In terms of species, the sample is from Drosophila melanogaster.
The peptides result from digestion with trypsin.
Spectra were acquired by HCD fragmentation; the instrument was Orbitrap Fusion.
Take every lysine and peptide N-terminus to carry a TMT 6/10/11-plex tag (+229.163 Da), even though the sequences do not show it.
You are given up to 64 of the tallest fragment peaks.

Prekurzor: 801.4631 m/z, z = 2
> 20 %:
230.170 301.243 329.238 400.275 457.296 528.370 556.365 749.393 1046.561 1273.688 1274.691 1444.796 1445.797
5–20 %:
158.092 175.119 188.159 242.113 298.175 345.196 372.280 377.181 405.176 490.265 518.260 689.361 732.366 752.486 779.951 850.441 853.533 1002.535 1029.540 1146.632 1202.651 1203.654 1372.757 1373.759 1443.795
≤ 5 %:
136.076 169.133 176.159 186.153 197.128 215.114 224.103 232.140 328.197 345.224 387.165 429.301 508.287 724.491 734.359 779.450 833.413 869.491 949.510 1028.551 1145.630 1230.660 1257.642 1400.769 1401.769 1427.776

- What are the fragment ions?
  175.12,y(1)+
232.14,y(2)+
345.22,y(3)+
508.29,y(4)+
749.39,y(7)+
850.44,y(8)+
949.51,y(9)+
1046.56,y(10)+
1145.63,y(11)+
1202.65,y(12)+
1273.69,y(13)+
329.24,b(1)+
400.28,b(2)+
457.30,b(3)+
556.37,b(4)+
752.49,b(6)+
853.53,b(7)+
158.09,y(1)-NH3+
215.11,y(2)-NH3+
328.20,y(3)-NH3+
732.37,y(7)-NH3+
833.41,y(8)-NH3+
1028.55,y(10)-H2O+
1029.54,y(10)-NH3+
301.24,a(1)+
372.28,a(2)+
429.30,a(3)+
528.37,a(4)+
724.49,a(6)+
169.13,int VP-CO
197.13,int VP
224.10,int PGS-H2O
242.11,int PGS
298.18,int PVT
405.18,int PGSY
518.26,int PGSYL
136.08,imm Y
230.17,intact tag
1146.63,y(11)+ 13C
1203.65,y(12)+ 13C
1274.69,y(13)+ 13C

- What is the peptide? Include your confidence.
  VAGVPVTPGSYLGR
Match confidence: 0.99
Other possibilities: none close

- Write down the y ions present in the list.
  y1, y2, y3, y4, y7, y8, y9, y10, y11, y12 and y13.

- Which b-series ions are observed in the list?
  b1, b2, b3, b4, b6 and b7.